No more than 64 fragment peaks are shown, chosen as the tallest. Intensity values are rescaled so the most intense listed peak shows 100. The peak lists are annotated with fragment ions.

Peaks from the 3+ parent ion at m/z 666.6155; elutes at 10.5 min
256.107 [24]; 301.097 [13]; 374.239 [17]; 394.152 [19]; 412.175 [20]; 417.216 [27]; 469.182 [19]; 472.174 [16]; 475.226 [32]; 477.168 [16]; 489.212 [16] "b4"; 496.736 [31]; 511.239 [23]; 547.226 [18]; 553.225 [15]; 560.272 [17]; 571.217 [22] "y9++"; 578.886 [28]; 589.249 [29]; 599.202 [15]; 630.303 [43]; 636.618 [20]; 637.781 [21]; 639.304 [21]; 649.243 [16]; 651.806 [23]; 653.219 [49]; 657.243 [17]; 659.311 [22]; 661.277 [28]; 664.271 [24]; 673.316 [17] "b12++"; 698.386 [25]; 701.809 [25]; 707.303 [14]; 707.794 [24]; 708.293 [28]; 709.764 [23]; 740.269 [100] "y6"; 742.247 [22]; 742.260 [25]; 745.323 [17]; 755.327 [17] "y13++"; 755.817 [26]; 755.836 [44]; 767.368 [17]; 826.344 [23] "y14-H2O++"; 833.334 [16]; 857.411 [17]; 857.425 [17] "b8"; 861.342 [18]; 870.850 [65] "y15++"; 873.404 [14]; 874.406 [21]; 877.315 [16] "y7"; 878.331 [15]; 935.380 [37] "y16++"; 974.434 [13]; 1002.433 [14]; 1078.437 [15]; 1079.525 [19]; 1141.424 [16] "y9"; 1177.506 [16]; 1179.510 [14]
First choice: KEAC(cam)PTGLYTHSGEC(cam)C(cam)K (70%) or anything else (30%)
Observed mass: 1996.825 Da

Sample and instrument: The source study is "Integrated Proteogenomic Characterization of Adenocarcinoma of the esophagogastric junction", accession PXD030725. The material is from Homo sapiens. Sample details: material: esophagogastric junction tissue. Cleavage enzyme: trypsin. These spectra were measured on autoflex.